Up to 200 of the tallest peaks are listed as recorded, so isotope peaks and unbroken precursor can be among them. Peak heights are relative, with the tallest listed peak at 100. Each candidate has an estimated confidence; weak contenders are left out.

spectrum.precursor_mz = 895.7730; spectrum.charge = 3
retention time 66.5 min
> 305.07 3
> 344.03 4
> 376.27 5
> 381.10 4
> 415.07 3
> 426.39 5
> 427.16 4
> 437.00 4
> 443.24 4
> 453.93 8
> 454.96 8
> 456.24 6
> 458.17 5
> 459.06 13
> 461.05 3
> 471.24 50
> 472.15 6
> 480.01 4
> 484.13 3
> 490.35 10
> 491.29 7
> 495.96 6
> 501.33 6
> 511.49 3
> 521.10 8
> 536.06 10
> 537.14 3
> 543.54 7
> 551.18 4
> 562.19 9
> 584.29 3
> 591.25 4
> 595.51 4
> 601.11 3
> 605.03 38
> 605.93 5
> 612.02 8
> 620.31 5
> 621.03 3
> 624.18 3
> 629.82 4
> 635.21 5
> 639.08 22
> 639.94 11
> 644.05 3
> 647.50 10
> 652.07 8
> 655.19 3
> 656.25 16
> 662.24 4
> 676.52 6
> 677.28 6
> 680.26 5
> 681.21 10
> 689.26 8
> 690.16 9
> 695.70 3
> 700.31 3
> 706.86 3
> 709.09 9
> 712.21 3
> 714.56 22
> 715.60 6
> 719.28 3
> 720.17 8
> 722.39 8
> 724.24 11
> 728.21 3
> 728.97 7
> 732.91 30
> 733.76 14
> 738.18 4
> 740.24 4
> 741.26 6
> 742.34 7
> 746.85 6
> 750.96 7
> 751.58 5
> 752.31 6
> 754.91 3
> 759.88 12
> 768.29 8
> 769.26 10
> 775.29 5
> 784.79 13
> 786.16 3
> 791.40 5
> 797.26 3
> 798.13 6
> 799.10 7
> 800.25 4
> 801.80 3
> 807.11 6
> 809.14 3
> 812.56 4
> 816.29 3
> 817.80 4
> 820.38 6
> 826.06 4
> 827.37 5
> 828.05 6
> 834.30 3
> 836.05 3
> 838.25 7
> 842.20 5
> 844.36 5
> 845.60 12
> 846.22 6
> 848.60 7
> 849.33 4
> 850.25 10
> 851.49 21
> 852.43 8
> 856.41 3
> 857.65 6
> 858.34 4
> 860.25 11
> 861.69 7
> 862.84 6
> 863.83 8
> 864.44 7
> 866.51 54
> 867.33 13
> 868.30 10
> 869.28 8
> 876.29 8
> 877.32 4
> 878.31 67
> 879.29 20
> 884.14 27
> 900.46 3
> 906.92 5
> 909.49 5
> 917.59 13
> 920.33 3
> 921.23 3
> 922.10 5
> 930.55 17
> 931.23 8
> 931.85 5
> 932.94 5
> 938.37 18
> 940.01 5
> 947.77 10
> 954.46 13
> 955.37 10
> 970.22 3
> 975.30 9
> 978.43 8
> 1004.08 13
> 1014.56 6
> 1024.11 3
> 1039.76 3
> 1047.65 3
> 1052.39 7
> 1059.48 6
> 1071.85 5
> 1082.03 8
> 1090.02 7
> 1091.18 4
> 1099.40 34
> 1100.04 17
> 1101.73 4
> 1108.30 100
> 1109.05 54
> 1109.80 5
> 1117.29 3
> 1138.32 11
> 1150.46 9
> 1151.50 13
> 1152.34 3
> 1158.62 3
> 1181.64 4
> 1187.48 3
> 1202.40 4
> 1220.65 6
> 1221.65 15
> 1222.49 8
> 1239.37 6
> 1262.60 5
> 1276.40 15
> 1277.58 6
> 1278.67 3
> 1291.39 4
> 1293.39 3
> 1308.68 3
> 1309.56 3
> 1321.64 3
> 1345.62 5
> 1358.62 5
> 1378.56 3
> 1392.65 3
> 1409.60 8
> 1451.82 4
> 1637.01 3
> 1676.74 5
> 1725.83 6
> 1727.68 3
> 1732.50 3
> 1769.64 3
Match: AGDNIPEEQPVASTPTTVSDGENK[TMT6plex]
ID confidence: 90%
Chemical formula: C109[13C]4H182N29[15N]O45
Precursor mass error: -0.3 ppm
Matched intensity: 26%
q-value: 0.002
Protein: Thioredoxin-related transmembrane protein 2 (TMX2, Q9Y320)
Location: 270-293
Taxon: Homo sapiens
Stretches of unproven order: A1-I5, P6-E8, P10-V11, P15-V18, G21-E22
Peak labels: 1108.30 = y19++ | 878.31 = y6 | 866.51 = y15++ | 471.24 = b5 | 732.91 = y12++ | 639.08 = y10++ | 879.29 = y6 iso1 | 930.55 = y16++ | 1221.65 = b12 or y21++ | 954.46 = b9 | 490.35 = y2 | 1150.46 = b11 | 1409.60 = b14 | 676.52 = y4 | 472.15 = b5 iso1 | 376.27 = y1 | 791.40 = y5 | 1308.68 = b13 | 1309.56 = b13 iso1

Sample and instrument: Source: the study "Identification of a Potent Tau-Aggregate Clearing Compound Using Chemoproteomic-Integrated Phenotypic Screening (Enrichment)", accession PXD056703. Species: Homo sapiens. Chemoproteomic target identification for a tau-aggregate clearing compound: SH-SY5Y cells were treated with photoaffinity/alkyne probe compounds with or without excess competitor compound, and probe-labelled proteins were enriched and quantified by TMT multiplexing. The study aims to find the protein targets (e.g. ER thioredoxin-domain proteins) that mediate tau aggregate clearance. Experimental condition: strain: SH-SY5Y; material: cell lysate; extract: streptavidin enrichment of probe-labelled proteins. Enzyme used for proteolysis: trypsin. Tandem mass spectra were obtained on Orbitrap Fusion Lumos by means of CID fragmentation. Low-resolution MS/MS; allow 0.5 m/z on fragment masses.